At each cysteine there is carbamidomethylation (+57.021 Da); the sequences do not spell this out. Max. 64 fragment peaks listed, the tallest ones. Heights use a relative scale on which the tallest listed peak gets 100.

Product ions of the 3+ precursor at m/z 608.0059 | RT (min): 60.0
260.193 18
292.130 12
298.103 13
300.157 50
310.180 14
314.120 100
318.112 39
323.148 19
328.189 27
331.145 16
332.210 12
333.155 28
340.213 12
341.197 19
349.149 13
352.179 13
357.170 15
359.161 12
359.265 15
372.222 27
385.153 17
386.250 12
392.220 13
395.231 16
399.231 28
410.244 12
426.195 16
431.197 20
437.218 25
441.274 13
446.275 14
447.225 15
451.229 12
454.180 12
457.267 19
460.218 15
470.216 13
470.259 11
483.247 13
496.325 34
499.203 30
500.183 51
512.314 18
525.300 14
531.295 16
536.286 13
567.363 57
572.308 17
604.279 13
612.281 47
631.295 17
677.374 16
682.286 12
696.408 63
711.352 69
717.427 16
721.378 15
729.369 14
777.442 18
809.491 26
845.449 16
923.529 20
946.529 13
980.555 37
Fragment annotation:
| m/z | ion |
|---|---|
| 260.193 | y2 |
| 359.265 | y3 |
| 496.325 | y4 |
| 567.363 | y5 |
| 696.408 | y6 |
| 809.491 | y7 |
| 923.529 | y8 |
| 980.555 | y9 |
| 331.145 | b3 |
| 729.369 | b7 |
| 314.120 | b3-NH3 |
| 385.153 | b4-NH3 |
| 499.203 | b5-H2O |
| 500.183 | b5-NH3 |
| 612.281 | b6-H2O |
| 711.352 | b7-H2O |
| 300.157 | int ADL |
| 318.112 | int MAD |
| 328.189 | int DLV |
| 431.197 | int MADL |
| 437.218 | int EAHV |
| 441.274 | int DLVL |
| 451.229 | int LEAH |
First choice: QAMADLVLGNLEAHVLK
Confidence in the match: 99%
Modifications: none; Theoretical neutral mass: 1820.9819 Da; Precursor mass error: +7.7 ppm; Matched intensity: 56%; Backbone bonds with an ion: 10 of 16; Neutral mass: 1820.996 Da; Residues the ladder does not order: Q1-M3, A4-V7, L16-K17

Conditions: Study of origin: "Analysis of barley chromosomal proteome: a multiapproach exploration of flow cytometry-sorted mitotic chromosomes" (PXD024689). The sample was prepared from Hordeum vulgare. The sample: strain: Morex. The enzyme used for digestion was trypsin. For these measurements the instrument was maXis.